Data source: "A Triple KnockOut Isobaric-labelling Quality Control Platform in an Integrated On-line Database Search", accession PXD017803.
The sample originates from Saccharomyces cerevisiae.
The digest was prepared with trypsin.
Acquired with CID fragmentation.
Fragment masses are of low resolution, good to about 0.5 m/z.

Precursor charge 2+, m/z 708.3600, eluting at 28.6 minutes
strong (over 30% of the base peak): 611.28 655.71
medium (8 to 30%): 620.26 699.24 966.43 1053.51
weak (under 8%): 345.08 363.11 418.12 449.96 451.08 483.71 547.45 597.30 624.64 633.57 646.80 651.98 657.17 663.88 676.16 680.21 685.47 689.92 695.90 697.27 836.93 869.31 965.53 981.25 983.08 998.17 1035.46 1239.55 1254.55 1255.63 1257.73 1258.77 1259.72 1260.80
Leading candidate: [iTRAQ8plex]-IETGNFSWAS
P(correct): 0.99
PTMs: an iTRAQ 8-plex tag on the N-terminus | Precursor mass error: +1.3 ppm | Share of listed intensity explained: 27% | Backbone bonds with an ion: 6 of 9 | Source protein: Small ribosomal subunit protein eS8A (RPS8A, P0CX39) | Protein positions: 60-69 | Species: Saccharomyces cerevisiae | Precursor neutral mass: 1414.705 Da
Peak assignments:
363.11	y3
449.96	y4
597.30	y5
869.31	y8
418.12	b1
966.43	b6
1053.51	b7
1239.55	b8
345.08	y3-18
981.25	y9-17
1035.46	b7-18
620.26	a3
699.24	p-18^2+